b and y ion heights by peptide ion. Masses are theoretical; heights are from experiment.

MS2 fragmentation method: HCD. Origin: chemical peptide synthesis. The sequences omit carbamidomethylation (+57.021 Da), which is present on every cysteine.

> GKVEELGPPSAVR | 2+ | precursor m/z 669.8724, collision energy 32
175.119: 8 = y1
186.124: 38 = b2
274.187: 2 = y2
285.192: 22 = b3
313.685: 2 = y6++
345.224: 1 = y3
414.235: 9 = b4
432.257: 2 = y4
529.309: 5 = y5
543.277: 10 = b5
626.362: 56 = y6
641.362: 3 = y12++
656.361: 16 = b6
683.383: 100 = y7
713.383: 10 = b7
796.468: 47 = y8
907.488: 3 = b9
925.510: 34 = y9
1054.553: 54 = y10
1065.557: 2 = b11
1153.621: 31 = y11
1164.626: 2 = b12

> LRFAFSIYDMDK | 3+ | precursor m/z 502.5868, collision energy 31
147.113: 12 = y1
262.140: 21 = y2
270.192: 4 = b2
336.139: 8 = y5++
361.703: 6 = b6++
392.681: 2 = y6++
393.180: 30 = y3
417.261: 5 = b3
488.298: 28 = b4
508.207: 39 = y4
635.366: 28 = b5
671.271: 100 = y5
722.398: 58 = b6
784.355: 14 = y6
835.482: 14 = b7
871.387: 11 = y7

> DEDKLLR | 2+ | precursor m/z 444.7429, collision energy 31
175.119: 100 = y1
245.077: 23 = b2
265.195: 11 = y4++
288.203: 90 = y2
322.708: 37 = y5++
360.104: 8 = b3
387.229: 10 = y6++
401.287: 58 = y3
529.382: 40 = y4
601.283: 5 = b5
644.409: 71 = y5
714.367: 2 = b6
773.452: 5 = y6

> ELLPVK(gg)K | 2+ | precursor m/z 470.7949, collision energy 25
147.113: 3 = y1
243.134: 33 = b2
293.190: 27 = y4++
349.732: 13 = y5++
356.218: 6 = b3
389.251: 7 = y2
488.319: 3 = y3
585.372: 100 = y4
698.456: 18 = y5

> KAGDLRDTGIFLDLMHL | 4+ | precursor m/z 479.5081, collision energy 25
132.102: 4 = y1
257.146: 1 = y4++
269.161: 11 = y2
314.660: 2 = y5++
371.202: 8 = y6++
372.188: 2 = b4
400.201: 11 = y3
444.736: 7 = y7++
457.738: 17 = b9++
501.278: 2 = y8++
513.285: 12 = y4
514.280: 100 = b10++
515.282: 14 = y13+++
587.814: 100 = b11++
628.312: 51 = y5
644.356: 7 = b12++
701.870: 11 = b13++
741.396: 17 = y6
888.465: 3 = y7
914.469: 1 = b9
1027.553: 1 = b10

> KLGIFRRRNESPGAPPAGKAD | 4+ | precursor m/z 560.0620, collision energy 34
134.045: 9 = y1
205.082: 10 = y2
279.648: 20 = y6++
328.174: 83 = y7++
333.177: 5 = y3
390.198: 10 = y4
424.255: 2 = b10+++
453.265: 2 = b11+++
461.235: 11 = y5
485.616: 2 = b12+++
504.623: 14 = b13+++
528.302: 60 = b14+++
558.288: 69 = y6
560.296: 100 = y16+++
560.653: 33 = b15+++
571.357: 2 = b9++
593.004: 4 = b16+++
616.683: 10 = b17+++
635.690: 14 = b18+++
635.878: 1 = b10++
655.341: 17 = y7
666.021: 2 = y19+++
678.389: 5 = b19+++
679.394: 1 = b11++
703.715: 3 = y20+++
727.921: 3 = b12++
756.431: 16 = b13++
791.950: 89 = b14++
953.032: 2 = b18++

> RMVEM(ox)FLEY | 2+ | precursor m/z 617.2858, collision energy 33
182.081: 56 = y1
288.149: 3 = b2
311.124: 4 = y2
332.151: 33 = b5++
387.217: 10 = b3
405.685: 1 = b6++
516.260: 18 = b4
663.295: 72 = b5
810.364: 100 = b6
923.448: 37 = b7
1052.490: 34 = b8

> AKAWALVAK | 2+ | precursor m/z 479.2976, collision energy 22
147.113: 5 = y1
200.139: 41 = b2
218.150: 6 = y2
271.176: 7 = b3
317.218: 3 = y3
430.302: 3 = y4
443.779: 21 = y8++
457.256: 3 = b4
501.340: 10 = y5
528.293: 1 = b5
641.377: 2 = b6
687.419: 26 = y6
740.445: 6 = b7
758.456: 100 = y7
811.482: 5 = b8